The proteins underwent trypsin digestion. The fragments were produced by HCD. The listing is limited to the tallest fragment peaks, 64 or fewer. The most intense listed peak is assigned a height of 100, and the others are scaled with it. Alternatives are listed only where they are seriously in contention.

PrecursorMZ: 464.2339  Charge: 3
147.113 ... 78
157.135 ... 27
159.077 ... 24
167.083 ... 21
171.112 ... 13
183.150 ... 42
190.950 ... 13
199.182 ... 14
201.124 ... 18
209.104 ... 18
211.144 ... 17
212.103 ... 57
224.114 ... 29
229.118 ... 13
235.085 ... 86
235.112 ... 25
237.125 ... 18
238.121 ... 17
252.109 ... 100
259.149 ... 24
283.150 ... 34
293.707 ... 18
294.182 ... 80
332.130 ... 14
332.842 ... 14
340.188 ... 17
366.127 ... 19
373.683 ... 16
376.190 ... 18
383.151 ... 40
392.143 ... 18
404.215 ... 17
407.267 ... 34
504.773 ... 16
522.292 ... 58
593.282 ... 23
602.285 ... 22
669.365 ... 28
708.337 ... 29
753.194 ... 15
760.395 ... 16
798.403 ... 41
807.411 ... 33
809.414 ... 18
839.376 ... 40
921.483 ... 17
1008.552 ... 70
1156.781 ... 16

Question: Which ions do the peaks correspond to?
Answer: 147.11 y1, 294.18 y2, 340.19 internal-PLE, 366.13 b3-NH3, 376.19 internal-FDL, 383.15 b3, 407.27 y3, 504.77 y8²⁺, 522.29 y4, 593.28 b5, 602.29 internal-PLEFD, 669.37 y5, 798.40 y6, 1008.55 y8

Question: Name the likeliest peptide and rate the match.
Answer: MNHPLEFDLFK, 99%

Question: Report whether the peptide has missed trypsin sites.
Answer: There are none.